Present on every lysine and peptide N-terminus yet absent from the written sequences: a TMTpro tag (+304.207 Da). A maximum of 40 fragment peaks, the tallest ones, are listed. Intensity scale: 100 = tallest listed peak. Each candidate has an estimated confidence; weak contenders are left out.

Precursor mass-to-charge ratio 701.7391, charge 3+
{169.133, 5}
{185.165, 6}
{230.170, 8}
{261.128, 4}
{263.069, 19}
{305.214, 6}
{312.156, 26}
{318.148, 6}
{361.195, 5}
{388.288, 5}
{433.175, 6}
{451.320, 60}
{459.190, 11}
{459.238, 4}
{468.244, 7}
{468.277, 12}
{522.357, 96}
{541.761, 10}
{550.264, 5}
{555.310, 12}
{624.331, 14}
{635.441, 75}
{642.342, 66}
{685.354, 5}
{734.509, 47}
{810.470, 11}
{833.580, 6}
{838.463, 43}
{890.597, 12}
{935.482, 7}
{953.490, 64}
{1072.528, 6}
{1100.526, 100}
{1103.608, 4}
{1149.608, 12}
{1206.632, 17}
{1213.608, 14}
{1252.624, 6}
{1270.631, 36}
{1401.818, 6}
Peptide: YSSPVDM(+15.99)LGVVLAK
Reliability: 99%
Explained intensity: 92%
Backbone bonds with an ion: 12 of 13
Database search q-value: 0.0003
Species: Mus musculus
Order not shown by the fragments: P4-V5
Peak annotations: int(M(+15.99)L) (261.128), int(DM(+15.99)) (263.069), intact tag (305.214), int(PVD) (312.156), int(M(+15.99)LG) (318.148), int(DM(+15.99)LG) (433.175), y1 (451.320), int(PVDM(+15.99)) (459.190), b1 (468.277), y2 (522.357), b2 (555.310), b3-H2O (624.331), y3 (635.441), b3 (642.342), y4 (734.509), a5 (810.470), y5 (833.580), b5 (838.463), y6 (890.597), b6-H2O (935.482), b6 (953.490), a7 (1072.528), b7 (1100.526), b8-CH4SO (1149.608), b9-CH4SO (1206.632), b8 (1213.608), b9-H2O (1252.624), b9 (1270.631)

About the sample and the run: The specimen is from Mus musculus. enzyme=trypsin. MS used: Orbitrap Fusion Lumos.